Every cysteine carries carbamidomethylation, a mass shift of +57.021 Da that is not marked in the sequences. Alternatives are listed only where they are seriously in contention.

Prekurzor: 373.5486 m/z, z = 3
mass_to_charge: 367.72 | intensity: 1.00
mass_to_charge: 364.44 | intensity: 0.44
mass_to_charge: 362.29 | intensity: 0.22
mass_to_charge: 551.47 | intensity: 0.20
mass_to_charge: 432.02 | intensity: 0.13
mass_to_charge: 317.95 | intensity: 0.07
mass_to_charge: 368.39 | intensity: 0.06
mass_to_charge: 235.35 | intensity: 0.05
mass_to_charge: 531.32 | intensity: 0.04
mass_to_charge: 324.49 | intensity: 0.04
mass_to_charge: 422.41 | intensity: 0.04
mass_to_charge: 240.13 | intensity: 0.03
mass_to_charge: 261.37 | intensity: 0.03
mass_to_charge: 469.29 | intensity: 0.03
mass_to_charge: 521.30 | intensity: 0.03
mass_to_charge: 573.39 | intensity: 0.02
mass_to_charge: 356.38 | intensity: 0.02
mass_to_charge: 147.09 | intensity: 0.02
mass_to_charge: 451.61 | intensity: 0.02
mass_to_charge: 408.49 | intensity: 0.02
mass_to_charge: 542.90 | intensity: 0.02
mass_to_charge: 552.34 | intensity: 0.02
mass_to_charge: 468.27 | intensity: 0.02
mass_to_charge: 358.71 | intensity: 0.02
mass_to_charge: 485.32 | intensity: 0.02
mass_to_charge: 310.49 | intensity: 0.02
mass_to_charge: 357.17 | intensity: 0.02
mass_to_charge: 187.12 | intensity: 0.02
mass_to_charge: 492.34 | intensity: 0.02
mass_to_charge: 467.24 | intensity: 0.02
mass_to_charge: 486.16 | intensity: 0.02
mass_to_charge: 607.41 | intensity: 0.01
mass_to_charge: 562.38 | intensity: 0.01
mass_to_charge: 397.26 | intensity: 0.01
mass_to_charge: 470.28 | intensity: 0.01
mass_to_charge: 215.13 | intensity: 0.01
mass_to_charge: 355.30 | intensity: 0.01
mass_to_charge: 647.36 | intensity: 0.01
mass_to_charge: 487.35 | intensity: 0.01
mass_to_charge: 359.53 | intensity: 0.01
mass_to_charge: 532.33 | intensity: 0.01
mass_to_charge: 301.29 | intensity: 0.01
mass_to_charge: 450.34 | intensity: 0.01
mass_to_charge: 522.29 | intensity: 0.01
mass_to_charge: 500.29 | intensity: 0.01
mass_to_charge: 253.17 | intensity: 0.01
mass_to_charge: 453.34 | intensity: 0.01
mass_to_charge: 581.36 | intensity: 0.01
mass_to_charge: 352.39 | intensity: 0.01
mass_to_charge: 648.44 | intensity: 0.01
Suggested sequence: QQEVIAFRK 99%
Molecular formula: C50H83N15O14
Theoretical neutral mass: 1117.6244 Da
Precursor error: -0.4 ppm
Share of listed intensity explained: 11%
Bond coverage: 4 of 8
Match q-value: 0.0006
Peaks accounted for: 432.02 [y7^2], 317.95 [y5^2], 240.13 [b2-NH3], 261.37 [y4^2], 521.30 [y4], 147.09 [y1], 522.29 [y4 13C]

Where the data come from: The biological material was derived from Magallana gigas. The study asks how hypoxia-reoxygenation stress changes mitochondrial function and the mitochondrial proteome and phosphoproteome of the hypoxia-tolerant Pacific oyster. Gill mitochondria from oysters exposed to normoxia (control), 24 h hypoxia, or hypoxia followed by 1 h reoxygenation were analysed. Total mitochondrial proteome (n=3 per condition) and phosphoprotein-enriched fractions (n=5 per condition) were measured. Conditions of this sample: material: gill mitochondria; extract: phosphoprotein-enriched mitochondrial proteins. Proteolysis was carried out with trypsin. Expect fragment mass errors of up to 0.5 m/z.